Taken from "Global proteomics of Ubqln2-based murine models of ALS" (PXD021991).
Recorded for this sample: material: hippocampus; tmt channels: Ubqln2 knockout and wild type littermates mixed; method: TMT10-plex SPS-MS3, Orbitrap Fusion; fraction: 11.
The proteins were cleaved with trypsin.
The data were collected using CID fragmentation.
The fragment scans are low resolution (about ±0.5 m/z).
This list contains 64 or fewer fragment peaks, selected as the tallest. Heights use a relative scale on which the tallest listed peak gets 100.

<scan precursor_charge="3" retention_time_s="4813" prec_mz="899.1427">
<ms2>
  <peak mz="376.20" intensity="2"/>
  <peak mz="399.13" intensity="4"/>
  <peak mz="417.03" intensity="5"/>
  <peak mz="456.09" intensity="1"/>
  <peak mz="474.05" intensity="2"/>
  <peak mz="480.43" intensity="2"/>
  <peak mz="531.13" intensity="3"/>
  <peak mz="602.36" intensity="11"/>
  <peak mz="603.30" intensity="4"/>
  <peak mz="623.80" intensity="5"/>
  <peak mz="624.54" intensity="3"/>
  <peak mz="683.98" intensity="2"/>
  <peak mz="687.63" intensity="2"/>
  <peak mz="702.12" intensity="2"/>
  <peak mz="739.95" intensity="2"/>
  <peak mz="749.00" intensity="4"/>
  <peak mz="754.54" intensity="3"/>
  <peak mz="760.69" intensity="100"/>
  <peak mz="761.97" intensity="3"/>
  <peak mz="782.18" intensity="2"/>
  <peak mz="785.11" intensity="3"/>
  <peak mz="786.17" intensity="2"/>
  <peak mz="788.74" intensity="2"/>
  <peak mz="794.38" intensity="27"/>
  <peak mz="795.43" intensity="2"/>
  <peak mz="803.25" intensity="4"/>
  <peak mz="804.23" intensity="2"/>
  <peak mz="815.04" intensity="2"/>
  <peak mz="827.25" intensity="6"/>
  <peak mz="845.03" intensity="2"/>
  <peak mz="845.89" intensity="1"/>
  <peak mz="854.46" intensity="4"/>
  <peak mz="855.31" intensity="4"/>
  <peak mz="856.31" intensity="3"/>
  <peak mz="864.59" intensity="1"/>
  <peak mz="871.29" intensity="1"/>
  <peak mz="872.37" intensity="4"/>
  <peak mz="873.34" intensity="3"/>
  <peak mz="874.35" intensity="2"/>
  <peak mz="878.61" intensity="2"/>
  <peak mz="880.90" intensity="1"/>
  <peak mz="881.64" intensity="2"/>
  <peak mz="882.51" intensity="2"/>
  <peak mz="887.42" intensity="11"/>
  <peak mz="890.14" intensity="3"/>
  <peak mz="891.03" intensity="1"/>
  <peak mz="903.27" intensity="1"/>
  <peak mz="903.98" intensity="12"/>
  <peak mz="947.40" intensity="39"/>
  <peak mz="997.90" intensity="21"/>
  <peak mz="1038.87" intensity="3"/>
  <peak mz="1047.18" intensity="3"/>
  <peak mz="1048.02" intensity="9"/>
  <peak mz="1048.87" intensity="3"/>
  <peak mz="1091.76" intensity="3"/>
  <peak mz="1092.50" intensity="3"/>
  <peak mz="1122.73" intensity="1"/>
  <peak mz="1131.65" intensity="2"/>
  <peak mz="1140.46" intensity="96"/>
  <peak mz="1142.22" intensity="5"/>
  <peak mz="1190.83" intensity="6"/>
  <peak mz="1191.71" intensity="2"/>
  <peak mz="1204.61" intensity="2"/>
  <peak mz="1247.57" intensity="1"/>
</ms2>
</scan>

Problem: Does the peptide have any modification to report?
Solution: Yes. Reportable: a TMT 6/10/11-plex tag on K18 and a TMT 6/10/11-plex tag on K21.

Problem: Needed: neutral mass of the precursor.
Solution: In daltons, 2694.406, from (m/z − 1.00728) × 3.

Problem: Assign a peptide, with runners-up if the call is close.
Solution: TDVTPSTTSPPSYDSVTK(tmt)PEK(tmt)
How sure: very high

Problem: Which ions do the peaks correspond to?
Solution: 399.13 = b4-H2O, 417.03 = b4, 602.36 = y3, 603.30 = y3 iso1, 623.80 = y7^2, 760.69 = y17^3, 794.38 = y18^3, 803.25 = b8, 804.23 = b8 iso1, 872.37 = b9-H2O, 873.34 = b9-H2O iso1, 890.14 = b9, 891.03 = b9 iso1, 903.98 = y12^2, 947.40 = y13^2, 997.90 = y14^2, 1048.02 = y15^2 or b18^2, 1091.76 = y16^2, 1140.46 = y17^2, 1190.83 = y18^2

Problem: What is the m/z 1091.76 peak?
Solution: m/z 1091.76 = y16^2; the last 16 residues (STTSPPSYDSVTKPEK), charge 2+.

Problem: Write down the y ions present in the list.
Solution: y3, y7, y12, y13, y14, y16, y17 and y18.